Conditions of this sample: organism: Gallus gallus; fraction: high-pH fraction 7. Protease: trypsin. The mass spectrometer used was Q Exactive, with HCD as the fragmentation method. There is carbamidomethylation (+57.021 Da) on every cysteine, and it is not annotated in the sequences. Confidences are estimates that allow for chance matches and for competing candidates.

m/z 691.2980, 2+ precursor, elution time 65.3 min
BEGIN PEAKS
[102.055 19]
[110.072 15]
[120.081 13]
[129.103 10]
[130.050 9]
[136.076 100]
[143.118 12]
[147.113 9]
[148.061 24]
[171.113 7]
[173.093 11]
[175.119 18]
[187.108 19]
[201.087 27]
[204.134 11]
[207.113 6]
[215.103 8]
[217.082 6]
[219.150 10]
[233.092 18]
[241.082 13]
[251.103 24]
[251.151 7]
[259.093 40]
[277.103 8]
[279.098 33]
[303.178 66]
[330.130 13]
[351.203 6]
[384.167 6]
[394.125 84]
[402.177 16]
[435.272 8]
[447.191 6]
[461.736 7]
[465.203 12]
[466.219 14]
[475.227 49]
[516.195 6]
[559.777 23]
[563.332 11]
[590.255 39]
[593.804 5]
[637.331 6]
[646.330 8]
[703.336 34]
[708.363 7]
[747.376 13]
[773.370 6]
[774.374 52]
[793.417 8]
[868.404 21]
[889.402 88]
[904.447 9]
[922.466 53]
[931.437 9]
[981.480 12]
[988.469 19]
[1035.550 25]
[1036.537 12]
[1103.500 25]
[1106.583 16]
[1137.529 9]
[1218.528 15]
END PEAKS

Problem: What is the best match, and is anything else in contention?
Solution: YDDVDALDGDQR
Match confidence: 99%
Next best: -

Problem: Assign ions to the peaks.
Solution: 175.12: y1+, 303.18: y2+, 475.23: y4+, 590.26: y5+, 703.34: y6+, 774.37: y7+, 889.40: y8+, 988.47: y9+, 1103.50: y10+, 1218.53: y11+, 279.10: b2+, 394.13: b3+, 251.10: a2+, 187.11: internal-DV-CO, 215.10: internal-DV, 330.13: internal-DDV, 136.08: imm(Y)
Probable co-eluting peptide: VVVHQETEIAEE (2+, m/z 691.84): 148.06: y1+, 277.10: y2+, 435.27: b4+, 563.33: b5+, 793.42: b7+, 922.47: b8+, 1035.55: b9+, 1106.58: b10+